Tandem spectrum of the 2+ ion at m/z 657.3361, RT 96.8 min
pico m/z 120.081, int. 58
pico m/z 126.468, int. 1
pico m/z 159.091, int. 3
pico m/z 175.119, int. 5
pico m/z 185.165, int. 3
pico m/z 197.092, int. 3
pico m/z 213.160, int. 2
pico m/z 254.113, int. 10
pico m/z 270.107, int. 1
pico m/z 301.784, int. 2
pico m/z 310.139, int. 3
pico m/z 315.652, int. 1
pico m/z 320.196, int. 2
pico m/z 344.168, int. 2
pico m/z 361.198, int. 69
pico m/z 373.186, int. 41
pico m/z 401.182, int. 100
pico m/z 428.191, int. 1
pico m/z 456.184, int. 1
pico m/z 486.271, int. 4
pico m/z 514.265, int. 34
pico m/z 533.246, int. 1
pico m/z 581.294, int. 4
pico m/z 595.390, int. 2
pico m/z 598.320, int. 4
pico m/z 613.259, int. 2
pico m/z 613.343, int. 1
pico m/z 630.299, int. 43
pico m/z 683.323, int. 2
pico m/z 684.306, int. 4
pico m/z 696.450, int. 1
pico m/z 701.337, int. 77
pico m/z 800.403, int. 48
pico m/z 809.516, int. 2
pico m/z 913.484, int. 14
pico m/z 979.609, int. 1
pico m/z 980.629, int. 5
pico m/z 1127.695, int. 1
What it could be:
#1 VN[-17.0265]GFLVAPGDWR (0.70)
Neutral mass: 1312.658 Da
Assigned peaks:
Imm-F	120.081
Imm-W	159.091
y1	175.119
int. LV-CO	185.165
b2	197.092
int. LV	213.160
b3	254.113
int. PGD	270.107
y2-NH3	344.168
y2	361.198
a4	373.186
b4	401.182
int. PGDW	456.184
a5	486.271
b5	514.265
y4	533.246
y5	630.299
y6-H2O	683.323
y6-NH3	684.306
y6	701.337
y7	800.403
y8	913.484

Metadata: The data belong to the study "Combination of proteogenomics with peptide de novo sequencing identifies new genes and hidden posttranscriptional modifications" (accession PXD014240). The sample derives from Sordaria macrospora. enzyme=trypsin.